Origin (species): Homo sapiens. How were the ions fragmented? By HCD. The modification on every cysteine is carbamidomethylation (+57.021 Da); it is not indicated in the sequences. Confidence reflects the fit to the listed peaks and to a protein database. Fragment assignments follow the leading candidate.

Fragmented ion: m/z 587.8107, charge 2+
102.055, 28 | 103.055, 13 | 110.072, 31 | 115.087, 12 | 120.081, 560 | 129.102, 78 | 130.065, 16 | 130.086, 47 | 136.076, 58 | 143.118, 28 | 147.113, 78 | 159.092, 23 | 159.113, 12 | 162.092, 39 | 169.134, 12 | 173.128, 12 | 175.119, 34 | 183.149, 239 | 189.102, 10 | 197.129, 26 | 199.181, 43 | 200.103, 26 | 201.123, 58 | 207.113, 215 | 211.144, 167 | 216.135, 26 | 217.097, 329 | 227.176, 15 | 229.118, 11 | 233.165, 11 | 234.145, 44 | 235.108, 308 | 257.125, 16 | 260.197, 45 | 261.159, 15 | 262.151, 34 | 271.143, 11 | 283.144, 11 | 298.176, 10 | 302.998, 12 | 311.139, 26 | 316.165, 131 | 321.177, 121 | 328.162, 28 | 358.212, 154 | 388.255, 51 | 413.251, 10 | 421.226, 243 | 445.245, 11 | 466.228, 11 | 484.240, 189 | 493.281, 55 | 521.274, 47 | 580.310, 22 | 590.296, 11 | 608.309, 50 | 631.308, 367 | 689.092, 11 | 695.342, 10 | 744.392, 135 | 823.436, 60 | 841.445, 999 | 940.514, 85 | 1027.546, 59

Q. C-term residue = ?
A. Lysine, written K.

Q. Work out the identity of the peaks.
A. y7 841.445 | F immonium 120.081 | y5 631.308 | b2-18 217.097 | b2 235.108 | y7^2 421.226 | internal PI-28 183.149 | a2 207.113 | y4 484.240 | internal PI 211.144 | internal PIF 358.212 | y6 744.392 | b3-18 316.165 | y3 321.177 | y8 940.514 | y1-18 129.102 | y1 147.113 | y7-18 823.436 | y9 1027.546 | Y immonium 136.076 | internal PIFYS 608.309 | y1-17 130.086 | internal PIFY 521.274 | y2 234.145 | internal FY 311.139 | internal VP 197.129 | y2-18 216.135 | internal IF 261.159 | internal VP-28 169.134 | internal IF-28 233.165 | y4-18 466.228 | internal FY-28 283.144 | internal PIFYSS 695.342

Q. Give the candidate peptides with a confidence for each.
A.
1) FSVPIFYSSK (prob. 99%)

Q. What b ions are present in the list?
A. b2.

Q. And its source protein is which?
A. Complement component C6 (C6, P13671), residues 279 to 288.

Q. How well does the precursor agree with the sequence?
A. m/z (calc) = 587.8108; error = -0.1 ppm.